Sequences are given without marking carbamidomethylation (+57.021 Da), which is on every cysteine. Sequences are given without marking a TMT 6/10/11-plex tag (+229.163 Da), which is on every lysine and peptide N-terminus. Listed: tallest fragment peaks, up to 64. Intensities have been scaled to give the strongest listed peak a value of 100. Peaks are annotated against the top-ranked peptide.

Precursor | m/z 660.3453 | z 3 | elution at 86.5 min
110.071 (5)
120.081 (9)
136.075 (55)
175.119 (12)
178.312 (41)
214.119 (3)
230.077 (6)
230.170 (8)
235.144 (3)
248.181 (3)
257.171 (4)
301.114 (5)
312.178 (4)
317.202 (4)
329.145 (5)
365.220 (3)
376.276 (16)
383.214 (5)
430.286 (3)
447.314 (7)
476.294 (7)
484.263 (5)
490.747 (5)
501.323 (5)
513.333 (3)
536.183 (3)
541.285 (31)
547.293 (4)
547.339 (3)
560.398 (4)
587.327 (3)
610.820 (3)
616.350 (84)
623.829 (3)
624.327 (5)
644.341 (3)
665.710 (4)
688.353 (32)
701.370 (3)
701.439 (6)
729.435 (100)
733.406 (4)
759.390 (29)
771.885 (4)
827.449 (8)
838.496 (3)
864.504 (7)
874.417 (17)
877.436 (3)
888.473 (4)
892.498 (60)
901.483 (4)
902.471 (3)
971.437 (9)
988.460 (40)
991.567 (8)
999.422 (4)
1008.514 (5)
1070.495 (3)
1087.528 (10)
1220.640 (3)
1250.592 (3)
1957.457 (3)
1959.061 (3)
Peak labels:
110.071	immonium H
120.081	immonium F
136.075	immonium Y
175.119	y1
214.119	int(VN)
230.077	int(ND)
230.170	cleaved tag
301.114	int(NDA)
312.178	y2
317.202	b1
329.145	int(VND)
383.214	y3
430.286	b2
484.263	y4
501.323	b3
541.285	y5
616.350	b4
688.353	y6
701.439	a5
729.435	b5
759.390	y7
864.504	a6
874.417	y8
892.498	b6
971.437	y9-NH3
988.460	y9
991.567	b7
1070.495	y10-NH3
1087.528	y10
1220.640	b9
1250.592	y11
Assignment: SLADLYVNDAFGTAHR (confidence 99%)
PTMs: only the fixed ones
Elemental formula: C85[13C]4H136N23[15N]O27
Error: +1.5 ppm
Explained intensity: 76%
Cleavages seen: 15 of 15
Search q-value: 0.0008
Residues whose order the peaks leave open: none

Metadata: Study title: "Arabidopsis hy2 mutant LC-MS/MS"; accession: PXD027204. Taxonomy: Arabidopsis thaliana. The study asks how the phytochromobilin synthase gene HY2 takes part in the salt stress response of Arabidopsis. Seedlings of wild type (Col-4) and the hy2 mutant were treated with 200 mM NaCl or water (mock) for 5 h. Proteins were compared by TMT6-labelled quantitative proteomics with peptide pre-fractionation. Conditions of this sample: strain: Col-4; material: seedlings; genotype: wild type; medium: half-strength Murashige and Skoog, 1% sucrose, agar; fraction: 5. Enzyme: trypsin. The instrument was Orbitrap Fusion Lumos, and the fragmentation method was HCD.